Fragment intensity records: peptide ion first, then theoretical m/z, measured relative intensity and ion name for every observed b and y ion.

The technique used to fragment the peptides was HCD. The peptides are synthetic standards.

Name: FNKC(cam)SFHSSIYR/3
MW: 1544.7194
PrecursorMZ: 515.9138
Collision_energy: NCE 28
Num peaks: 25
175.119 100 y1
262.119 250 b2
338.182 50 y2
381.698 250 y6(2+)
390.214 30 b3
451.266 60 y3
455.233 70 y7(2+)
461.205 280 b7(2+)
498.749 120 y8(2+)
504.721 100 b8(2+)
538.298 270 y4
548.237 20 b9(2+)
550.244 20 b4
578.764 699 y9(2+)
604.779 20 b10(2+)
625.330 759 y5
637.276 40 b5
642.811 999 y10(2+)
686.311 10 b11(2+)
699.833 420 y11(2+)
762.389 160 y6
784.345 50 b6
909.458 50 y7
996.490 100 y8
1156.520 60 y9

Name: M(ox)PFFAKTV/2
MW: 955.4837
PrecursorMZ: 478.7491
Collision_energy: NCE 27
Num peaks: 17
118.086 300 y1
219.134 999 y2
245.095 529 b2
347.229 270 y3
356.705 30 y6(2+)
369.686 40 b6(2+)
392.164 390 b3
405.231 559 y7(2+)
418.266 569 y4
420.210 440 b7(2+)
539.232 190 b4
565.334 899 y5
610.269 370 b5
712.403 559 y6
738.364 280 b6
809.456 549 y7
839.412 90 b7

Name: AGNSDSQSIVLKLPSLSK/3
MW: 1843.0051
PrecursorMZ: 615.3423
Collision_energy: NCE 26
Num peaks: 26
129.066 130 b2
147.113 30 y1
234.145 40 y2
243.109 130 b3
330.141 100 b4
386.750 30 y7(2+)
443.292 30 y8(2+)
445.168 60 b5
492.826 50 y9(2+)
531.314 140 y5
549.368 40 y10(2+)
592.884 150 y11(2+)
644.398 100 y6
656.914 140 y12(2+)
700.430 619 y13(2+)
747.290 10 b8
757.943 809 y14(2+)
772.493 80 y7
801.459 999 y15(2+)
858.481 350 y16(2+)
860.374 10 b9
885.577 80 y8
886.991 290 y17(2+)
984.645 80 y9
1097.729 10 y10
1184.761 20 y11

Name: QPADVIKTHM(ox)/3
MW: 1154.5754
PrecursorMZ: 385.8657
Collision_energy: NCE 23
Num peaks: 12
166.053 151 y1
266.631 57 y4(2+)
303.112 19 y2
323.173 94 y5(2+)
372.707 283 y6(2+)
404.160 94 y3
430.221 415 y7(2+)
465.739 999 y8(2+)
495.772 75 b9(2+)
514.266 113 y9(2+)
532.255 189 y4
645.339 94 y5

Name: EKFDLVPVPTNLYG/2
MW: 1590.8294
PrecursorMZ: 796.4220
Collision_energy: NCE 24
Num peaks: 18
239.103 450 y2
258.145 40 b2
352.187 40 y3
466.230 40 y4
520.240 50 b4
620.832 100 b11(2+)
633.324 140 b5
664.330 999 y6
677.374 370 b12(2+)
732.393 849 b6
758.906 140 b13(2+)
763.398 40 y7
829.445 50 b7
860.451 949 y8
928.514 639 b8
959.520 170 y9
1240.657 100 b11
1353.741 200 b12